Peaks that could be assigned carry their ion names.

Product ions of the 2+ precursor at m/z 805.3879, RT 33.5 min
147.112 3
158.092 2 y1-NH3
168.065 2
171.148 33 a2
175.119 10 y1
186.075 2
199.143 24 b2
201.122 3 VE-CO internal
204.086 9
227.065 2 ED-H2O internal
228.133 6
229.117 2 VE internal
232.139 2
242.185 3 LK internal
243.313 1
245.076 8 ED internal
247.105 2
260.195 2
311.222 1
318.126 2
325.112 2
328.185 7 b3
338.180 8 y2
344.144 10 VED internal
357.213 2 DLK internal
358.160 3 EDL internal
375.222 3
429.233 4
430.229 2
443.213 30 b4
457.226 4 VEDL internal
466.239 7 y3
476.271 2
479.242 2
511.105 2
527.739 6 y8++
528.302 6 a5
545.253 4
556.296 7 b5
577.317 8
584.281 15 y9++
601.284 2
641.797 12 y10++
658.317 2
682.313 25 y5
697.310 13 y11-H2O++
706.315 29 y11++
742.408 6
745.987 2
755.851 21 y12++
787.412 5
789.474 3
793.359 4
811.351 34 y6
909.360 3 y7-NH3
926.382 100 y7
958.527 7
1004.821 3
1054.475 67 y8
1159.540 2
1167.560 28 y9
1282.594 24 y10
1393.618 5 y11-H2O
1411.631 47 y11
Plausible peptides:
#1 VVEDLKDESEQYR [high, 99%]
Modifications: none | Calculated monoisotopic mass: 1608.7631 Da | Precursor mass error: -1.2 ppm | Matched intensity: 86% | Order not fixed by the main ion series: S9-E10

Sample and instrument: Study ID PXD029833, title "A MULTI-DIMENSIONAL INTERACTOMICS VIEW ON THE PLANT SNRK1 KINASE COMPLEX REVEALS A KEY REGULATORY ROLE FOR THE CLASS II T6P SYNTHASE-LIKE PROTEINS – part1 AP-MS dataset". Taxonomy: Arabidopsis thaliana. Peptides were produced with trypsin as the protease.